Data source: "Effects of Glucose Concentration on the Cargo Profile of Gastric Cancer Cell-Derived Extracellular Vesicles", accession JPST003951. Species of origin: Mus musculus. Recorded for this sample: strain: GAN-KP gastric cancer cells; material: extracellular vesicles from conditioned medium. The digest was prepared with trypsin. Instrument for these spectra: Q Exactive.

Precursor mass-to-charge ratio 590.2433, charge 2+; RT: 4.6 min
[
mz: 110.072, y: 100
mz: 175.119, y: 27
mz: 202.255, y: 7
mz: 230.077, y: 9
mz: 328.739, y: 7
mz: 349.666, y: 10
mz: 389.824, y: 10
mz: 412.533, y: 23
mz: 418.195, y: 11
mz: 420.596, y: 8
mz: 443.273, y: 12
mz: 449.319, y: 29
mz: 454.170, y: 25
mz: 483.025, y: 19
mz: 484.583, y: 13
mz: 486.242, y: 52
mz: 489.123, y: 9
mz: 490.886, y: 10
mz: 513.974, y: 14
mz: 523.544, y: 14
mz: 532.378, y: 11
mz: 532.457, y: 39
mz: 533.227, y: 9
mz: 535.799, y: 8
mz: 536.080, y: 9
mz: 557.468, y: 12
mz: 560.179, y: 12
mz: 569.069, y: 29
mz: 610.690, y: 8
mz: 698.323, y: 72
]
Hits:
1) DNDHPDHSSR (prob. 0.99)
Elemental formula: C45H66N18O20
Share of listed intensity explained: 45%
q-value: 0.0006
Order not shown by the fragments: D1-N2, P5-D6, H7-S9
Marked peaks:
175.119: y1 +R
486.242: y4 +HSS
698.323: y6 +PD
349.666: y6^2
418.195: y7^2 +H
230.077: b2 +DN
110.072: imm(H)